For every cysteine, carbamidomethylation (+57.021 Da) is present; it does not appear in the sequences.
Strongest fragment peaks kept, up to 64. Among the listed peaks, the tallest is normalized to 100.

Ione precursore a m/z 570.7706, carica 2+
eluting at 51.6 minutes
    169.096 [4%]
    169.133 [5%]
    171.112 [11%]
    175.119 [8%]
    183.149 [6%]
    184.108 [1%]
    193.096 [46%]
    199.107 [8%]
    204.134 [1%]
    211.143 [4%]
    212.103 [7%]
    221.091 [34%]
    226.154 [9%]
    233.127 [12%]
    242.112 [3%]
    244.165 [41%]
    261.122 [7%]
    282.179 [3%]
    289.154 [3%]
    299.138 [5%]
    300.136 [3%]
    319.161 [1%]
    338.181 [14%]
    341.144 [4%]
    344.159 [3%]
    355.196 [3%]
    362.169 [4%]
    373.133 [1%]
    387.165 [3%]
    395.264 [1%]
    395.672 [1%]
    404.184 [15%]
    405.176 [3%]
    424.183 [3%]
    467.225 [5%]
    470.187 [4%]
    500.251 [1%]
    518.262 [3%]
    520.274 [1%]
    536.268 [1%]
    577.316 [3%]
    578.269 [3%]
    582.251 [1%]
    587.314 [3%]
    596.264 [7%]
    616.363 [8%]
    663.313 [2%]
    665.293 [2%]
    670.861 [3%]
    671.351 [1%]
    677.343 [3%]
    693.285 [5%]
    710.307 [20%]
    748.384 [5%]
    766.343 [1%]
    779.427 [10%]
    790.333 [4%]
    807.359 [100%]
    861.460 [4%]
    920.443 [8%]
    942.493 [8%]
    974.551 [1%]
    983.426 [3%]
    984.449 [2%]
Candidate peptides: {"GYLPNEEYR": 0.99}
Mods: none | Bonds covered: 7 of 8
What each peak is: 175.119 is y1 +R, 338.181 is y2 +Y, 467.225 is y3 +E, 596.264 is y4 +E, 710.307 is y5 +N, 807.359 is y6 +P, 404.184 is y6++, 920.443 is y7 +L, 221.091 is b2 +GY, 693.285 is y5-NH3, 790.333 is y6-NH3, 395.672 is y6-NH3++, 193.096 is a2, 183.149 is internal LP-CO, 184.108 is internal PN-CO, 211.143 is internal LP, 212.103 is internal PN, 341.144 is internal PNE, 373.133 is internal NEE, 470.187 is internal PNEE

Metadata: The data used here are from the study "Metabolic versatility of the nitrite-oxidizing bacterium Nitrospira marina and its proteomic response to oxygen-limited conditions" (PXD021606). Derived from Nitrospira marina Nb-295. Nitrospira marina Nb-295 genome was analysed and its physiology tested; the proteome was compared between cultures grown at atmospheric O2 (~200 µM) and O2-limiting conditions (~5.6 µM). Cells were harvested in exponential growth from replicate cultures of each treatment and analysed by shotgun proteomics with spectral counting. The sample: strain: Nb-295; material: cells. The proteins were cleaved with trypsin. The mass spectrometer was Q Exactive.